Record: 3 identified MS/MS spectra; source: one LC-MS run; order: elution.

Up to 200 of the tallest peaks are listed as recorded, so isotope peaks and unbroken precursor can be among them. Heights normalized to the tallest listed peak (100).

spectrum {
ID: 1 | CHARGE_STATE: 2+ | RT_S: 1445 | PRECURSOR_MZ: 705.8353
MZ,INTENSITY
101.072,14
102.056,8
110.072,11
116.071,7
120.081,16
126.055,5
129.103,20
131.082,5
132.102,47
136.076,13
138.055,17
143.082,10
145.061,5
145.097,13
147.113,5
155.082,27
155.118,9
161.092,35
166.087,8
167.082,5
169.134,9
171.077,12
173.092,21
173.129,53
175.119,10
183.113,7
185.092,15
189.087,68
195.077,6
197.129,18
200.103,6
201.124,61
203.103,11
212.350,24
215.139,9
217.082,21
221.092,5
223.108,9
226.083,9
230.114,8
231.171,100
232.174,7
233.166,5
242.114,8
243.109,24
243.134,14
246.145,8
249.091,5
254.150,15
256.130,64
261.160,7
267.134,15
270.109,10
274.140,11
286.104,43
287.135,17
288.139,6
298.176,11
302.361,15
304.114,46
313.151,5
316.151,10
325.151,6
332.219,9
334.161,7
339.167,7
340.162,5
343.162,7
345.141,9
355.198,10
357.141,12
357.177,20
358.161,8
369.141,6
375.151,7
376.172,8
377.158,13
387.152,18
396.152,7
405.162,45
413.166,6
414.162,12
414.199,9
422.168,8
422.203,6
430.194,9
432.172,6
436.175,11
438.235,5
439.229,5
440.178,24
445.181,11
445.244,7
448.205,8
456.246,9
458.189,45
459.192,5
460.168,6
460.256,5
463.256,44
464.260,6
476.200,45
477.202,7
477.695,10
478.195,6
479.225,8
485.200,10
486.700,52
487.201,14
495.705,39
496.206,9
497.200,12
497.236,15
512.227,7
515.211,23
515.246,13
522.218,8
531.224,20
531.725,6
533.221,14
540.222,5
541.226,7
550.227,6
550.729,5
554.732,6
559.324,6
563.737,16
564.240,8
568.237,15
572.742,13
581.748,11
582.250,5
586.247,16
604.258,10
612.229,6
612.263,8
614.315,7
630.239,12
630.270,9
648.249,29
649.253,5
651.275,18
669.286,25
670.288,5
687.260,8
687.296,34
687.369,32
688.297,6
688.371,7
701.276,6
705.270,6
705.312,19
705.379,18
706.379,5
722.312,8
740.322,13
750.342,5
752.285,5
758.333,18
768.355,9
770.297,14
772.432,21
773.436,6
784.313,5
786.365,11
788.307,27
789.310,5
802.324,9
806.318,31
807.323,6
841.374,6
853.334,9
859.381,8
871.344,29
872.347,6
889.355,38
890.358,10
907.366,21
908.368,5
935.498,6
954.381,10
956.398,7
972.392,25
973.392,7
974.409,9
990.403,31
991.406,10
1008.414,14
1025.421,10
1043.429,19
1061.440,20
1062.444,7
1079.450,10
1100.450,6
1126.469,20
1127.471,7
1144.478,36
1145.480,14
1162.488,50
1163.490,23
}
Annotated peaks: y1 at 132.102; a2 at 161.092; b2-H2O at 171.077; b2 at 189.087; int TAG at 230.114; y2 at 231.171; y2 isotope at 232.174; int TTA-H2O at 256.130; int TTA at 274.140; b3-H2O at 286.104; b3 at 304.114; y3 at 332.219; int DTAG at 345.141; int SDTA at 375.151; b4-H2O at 387.152; b4 at 405.162; a5 at 448.205; b5-H2O at 458.189; b5-H2O isotope at 459.192; b5 at 476.200; b5 isotope at 477.202; b6-H2O at 515.211; b6 at 533.221; b7-H2O at 630.239; b7 at 648.249; b7 isotope at 649.253; b8-H2O at 687.260; b9-H2O at 788.307; b9-H2O isotope at 789.310; b9 at 806.318; b9 isotope at 807.323; b10-H2O at 889.355; b10-H2O isotope at 890.358; b10 at 907.366; b10 isotope at 908.368; b11-H2O at 990.403; b11-H2O isotope at 991.406; b11 at 1008.414; b12-H2O at 1061.440; b12-H2O isotope at 1062.444; b12 at 1079.450; b13-H2O at 1162.488; b13-H2O isotope at 1163.490
Call: TSDTAGDGTTTATVL (confidence 99%)

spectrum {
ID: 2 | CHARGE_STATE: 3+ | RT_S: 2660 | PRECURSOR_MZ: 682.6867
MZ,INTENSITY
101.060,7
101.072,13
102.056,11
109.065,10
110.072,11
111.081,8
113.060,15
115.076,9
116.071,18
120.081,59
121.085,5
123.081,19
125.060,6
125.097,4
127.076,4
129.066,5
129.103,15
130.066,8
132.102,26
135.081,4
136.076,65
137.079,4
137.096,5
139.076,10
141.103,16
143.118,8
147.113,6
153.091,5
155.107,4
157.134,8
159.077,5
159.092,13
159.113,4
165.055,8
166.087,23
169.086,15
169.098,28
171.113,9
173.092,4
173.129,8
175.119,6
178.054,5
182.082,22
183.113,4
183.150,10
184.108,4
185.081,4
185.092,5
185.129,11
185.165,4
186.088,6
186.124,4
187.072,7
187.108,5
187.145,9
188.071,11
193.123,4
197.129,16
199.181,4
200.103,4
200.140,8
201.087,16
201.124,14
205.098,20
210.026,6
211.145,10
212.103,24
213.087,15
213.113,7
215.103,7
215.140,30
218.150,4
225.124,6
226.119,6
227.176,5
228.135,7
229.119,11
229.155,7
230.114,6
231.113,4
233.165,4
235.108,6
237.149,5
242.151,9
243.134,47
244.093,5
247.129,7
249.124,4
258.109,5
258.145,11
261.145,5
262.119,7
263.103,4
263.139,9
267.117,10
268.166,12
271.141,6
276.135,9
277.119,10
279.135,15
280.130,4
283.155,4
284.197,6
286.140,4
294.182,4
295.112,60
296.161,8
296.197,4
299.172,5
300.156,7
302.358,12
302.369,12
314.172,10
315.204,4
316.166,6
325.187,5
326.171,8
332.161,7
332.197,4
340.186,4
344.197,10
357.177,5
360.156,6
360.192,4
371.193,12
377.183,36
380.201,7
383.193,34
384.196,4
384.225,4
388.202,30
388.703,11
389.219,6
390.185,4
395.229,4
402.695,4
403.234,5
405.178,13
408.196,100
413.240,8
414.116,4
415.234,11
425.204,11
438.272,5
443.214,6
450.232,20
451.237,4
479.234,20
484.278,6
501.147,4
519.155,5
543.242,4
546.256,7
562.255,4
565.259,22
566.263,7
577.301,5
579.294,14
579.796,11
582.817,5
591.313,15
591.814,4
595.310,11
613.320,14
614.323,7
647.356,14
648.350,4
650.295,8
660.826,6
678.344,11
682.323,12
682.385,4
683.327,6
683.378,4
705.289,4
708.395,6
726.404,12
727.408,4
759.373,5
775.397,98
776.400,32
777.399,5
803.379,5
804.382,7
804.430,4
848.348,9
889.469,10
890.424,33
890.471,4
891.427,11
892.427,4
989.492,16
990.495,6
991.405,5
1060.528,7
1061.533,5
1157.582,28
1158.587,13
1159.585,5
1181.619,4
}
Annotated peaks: a1 at 102.056; Y immonium at 136.076; Y immonium isotope at 137.079; y1 at 175.119; a2 at 215.140; b2-H2O at 225.124; b2 at 243.134; int PAV at 268.166; int LGI at 284.197; int AVD at 286.140; b3-H2O at 296.161; int ELG at 300.156; b3 at 314.172; int DPL at 326.171; int YPA at 332.161; int AELG at 371.193; int PAVD at 383.193; int PAVD isotope at 384.196; y7++ at 388.202; y7++ isotope at 388.703; int ELGI at 413.240; b4-H2O at 425.204; b4 at 443.214; y4 at 450.232; y4 isotope at 451.237; y5 at 565.259; y5 isotope at 566.263; y11++ at 579.294; y11++ isotope at 579.796; b6-H2O at 595.310; b6 at 613.320; b6 isotope at 614.323; y12++ at 660.826; y6 at 678.344; b7-H2O at 708.395; b7 at 726.404; b7 isotope at 727.408; y7 at 775.397; y7 isotope at 776.400; y7 2nd isotope at 777.399; b8 at 889.469; y8 at 890.424; b8 isotope at 890.471; y8 isotope at 891.427; y8 2nd isotope at 892.427; y9 at 989.492; y9 isotope at 990.495; y10 at 1060.528; y10 isotope at 1061.533; y11 at 1157.582; y11 isotope at 1158.587; y11 2nd isotope at 1159.585
Call: Q[+0.9840]IAELGIYPAVDPLDSTSR (confidence 99%)

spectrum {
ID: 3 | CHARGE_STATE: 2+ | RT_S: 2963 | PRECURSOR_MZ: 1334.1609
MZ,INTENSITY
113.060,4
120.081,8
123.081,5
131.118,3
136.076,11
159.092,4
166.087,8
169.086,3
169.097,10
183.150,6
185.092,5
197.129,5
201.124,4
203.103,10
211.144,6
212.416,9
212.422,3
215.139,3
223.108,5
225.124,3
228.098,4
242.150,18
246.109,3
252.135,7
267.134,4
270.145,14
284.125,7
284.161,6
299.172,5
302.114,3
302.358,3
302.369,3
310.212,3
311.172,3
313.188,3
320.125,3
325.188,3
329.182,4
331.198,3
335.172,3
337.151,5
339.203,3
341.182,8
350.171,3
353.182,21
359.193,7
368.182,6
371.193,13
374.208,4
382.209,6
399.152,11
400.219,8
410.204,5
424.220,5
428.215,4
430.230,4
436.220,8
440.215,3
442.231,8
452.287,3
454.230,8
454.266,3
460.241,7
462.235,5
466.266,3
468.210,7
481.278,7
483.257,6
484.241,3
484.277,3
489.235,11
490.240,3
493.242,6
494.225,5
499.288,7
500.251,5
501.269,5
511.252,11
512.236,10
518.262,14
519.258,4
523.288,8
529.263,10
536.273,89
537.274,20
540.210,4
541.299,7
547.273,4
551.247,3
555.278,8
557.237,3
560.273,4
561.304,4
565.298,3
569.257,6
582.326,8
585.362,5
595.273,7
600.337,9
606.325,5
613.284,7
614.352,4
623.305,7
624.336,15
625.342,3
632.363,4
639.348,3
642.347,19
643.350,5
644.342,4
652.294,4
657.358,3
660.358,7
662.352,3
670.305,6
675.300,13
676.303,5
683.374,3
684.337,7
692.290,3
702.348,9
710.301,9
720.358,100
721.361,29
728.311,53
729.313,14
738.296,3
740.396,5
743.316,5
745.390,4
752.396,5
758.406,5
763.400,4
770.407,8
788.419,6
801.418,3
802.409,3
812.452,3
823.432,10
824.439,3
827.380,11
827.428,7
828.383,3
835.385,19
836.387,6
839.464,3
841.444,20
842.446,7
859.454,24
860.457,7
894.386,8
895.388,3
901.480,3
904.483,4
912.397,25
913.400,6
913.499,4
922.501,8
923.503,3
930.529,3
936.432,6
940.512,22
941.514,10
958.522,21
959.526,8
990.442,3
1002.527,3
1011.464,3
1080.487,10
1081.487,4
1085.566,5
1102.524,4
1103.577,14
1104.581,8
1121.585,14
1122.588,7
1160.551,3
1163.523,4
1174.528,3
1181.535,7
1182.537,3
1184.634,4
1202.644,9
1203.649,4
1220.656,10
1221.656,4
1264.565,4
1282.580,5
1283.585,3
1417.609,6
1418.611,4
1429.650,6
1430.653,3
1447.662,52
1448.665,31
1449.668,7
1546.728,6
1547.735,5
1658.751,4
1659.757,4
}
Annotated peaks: F immonium at 120.081; Y immonium at 136.076; y1 at 166.087; int PA at 169.097; int PS at 185.092; int VP at 197.129; int SI at 201.124; int TT at 203.103; int IT at 215.139; b3-H2O at 228.098; int IQ at 242.150; b3 at 246.109; int PAT-H2O at 252.135; y2 at 267.134; int PAT at 270.145; int PAD at 284.125; int QAV at 299.172; int SIQ-H2O at 311.172; int IQA at 313.188; int SIQ at 329.182; a4 at 331.198; b4-H2O at 341.182; y3-H2O at 350.171; int PSPA at 353.182; b4 at 359.193; y3 at 368.182; int PATT at 371.193; int PADD at 399.152; int SIQA at 400.219; int TSIQ at 430.230; b5-H2O at 442.231; int PSPAT at 454.230; b5 at 460.241; int QAVY at 462.235; int PADDL at 512.236; y5-H2O at 518.262; b6-H2O at 529.263; y5 at 536.273; y5 isotope at 537.274; b6 at 547.273; int PSPATT at 555.278; int PADDLT at 613.284; y6 at 623.305; a7 at 632.363; b7-H2O at 642.347; b7-H2O isotope at 643.350; b7 at 660.358; y7-H2O at 702.348; y7 at 720.358; y7 isotope at 721.361; b8-H2O at 770.407; b8 at 788.419; y8 at 835.385; y8 isotope at 836.387; b9-H2O at 841.444; b9-H2O isotope at 842.446; b9 at 859.454; b9 isotope at 860.457; a10 at 930.529; y9 at 936.432; b10-H2O at 940.512; b10-H2O isotope at 941.514; b10 at 958.522; b10 isotope at 959.526; b11-H2O at 1103.577; b11-H2O isotope at 1104.581; b11 at 1121.585; b11 isotope at 1122.588; b12-H2O at 1202.644; b12-H2O isotope at 1203.649; b12 at 1220.656; b12 isotope at 1221.656; y14-H2O at 1429.650; y14-H2O isotope at 1430.653; y14 at 1447.662; y14 isotope at 1448.665; y14 2nd isotope at 1449.668; y15 at 1546.728; y15 isotope at 1547.735
Call: TGSITSIQAVYVPADDLTDPSPATTF (confidence 99%)

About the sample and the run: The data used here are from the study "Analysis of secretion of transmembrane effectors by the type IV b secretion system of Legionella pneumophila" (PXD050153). The origin of the sample is Legionella pneumophila. The study asks how transmembrane-domain effectors of Legionella pneumophila are secreted by the type IVb (Dot/Icm) secretion system. Bacterial crude membranes were separated on a sucrose density gradient into 12 fractions, and fractions were analysed by in-gel digestion and LC-MS/MS to profile effector localisation. Some inner membrane samples were urea-extracted before analysis. Digested with trypsin. Peptides were fragmented with HCD and the spectra were recorded on Q Exactive.